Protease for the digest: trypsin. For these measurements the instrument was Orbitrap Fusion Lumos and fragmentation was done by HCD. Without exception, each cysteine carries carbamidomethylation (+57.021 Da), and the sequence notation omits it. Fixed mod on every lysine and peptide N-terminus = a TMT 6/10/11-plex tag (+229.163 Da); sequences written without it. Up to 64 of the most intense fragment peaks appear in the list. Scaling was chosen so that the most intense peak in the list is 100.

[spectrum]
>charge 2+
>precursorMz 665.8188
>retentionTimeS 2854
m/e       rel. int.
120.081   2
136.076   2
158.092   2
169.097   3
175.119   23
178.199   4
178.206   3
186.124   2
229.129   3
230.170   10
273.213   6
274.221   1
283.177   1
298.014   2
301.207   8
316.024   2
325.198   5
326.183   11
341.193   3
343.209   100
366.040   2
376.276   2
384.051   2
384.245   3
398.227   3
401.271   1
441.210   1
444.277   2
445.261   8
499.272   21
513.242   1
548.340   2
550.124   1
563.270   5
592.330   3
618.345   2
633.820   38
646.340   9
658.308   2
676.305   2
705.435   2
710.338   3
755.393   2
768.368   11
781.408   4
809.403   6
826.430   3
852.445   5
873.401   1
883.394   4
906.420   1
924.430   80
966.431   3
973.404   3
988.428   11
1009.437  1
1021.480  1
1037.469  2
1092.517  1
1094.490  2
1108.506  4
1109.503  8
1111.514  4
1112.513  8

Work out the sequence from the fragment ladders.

Precursor m/z = 665.8188, charge = 2+, neutral mass = 1329.623 Da.

y ladder as read from the C-terminus, with water plus a proton (19.018) as the base:
y1 175.119: +156.101 = R
y3 343.209: +168.090 = possibly A + P
y? 768.368: +425.159 = an unassigned stretch
y? 883.394: +115.026 = D
How far from the last y ion to MH+? 447.24 = possibly A + M(+15.99), or M + S, after taking off the terminal +229.16

b-ion ladder, read starting at the N-terminus, from a single proton (1.007):
b1 301.207: +300.200 = A with the terminal +229.16
b3 563.270: +262.063 = possibly D + M(+15.99), or M + M
b4 710.338: +147.068 = F
b5 873.401: +163.063 = Y
b6 988.428: +115.027 = D
From the last b ion up to MH+ less water: 324.19 = an unassigned stretch

Between the cleavages of b 301.207 and y 883.394, by the precursor mass: 147.04 = M(+15.99)

Combined: AM[Oxidation]DFYD[168.090 Da]R. These steps give only the mass of each gap.

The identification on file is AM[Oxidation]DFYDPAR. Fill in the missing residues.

168.090 = PA (calculated 168.090)
Calculated mass 1329.623 Da; observed 1329.623 Da.

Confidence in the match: 99%
Fragment ions: [(120.081, "Imm-F"), (136.076, "Imm-Y"), (158.092, "y1-17"), (169.097, "int(PA)"), (175.119, "y1"), (229.129, "y2-17"), (230.170, "cleaved tag"), (273.213, "a1"), (301.207, "b1"), (325.198, "y3-18"), (326.183, "y3-17"), (343.209, "y3"), (384.245, "b2-64"), (441.210, "y4-17"), (499.272, "b3-64"), (563.270, "b3"), (633.820, "parent-64^2"), (646.340, "b4-64"), (710.338, "b4"), (768.368, "y6"), (809.403, "b5-64"), (873.401, "b5"), (883.394, "y7"), (924.430, "b6-64"), (966.431, "y8-64"), (988.428, "b6"), (1021.480, "b7-64"), (1092.517, "b8-64")]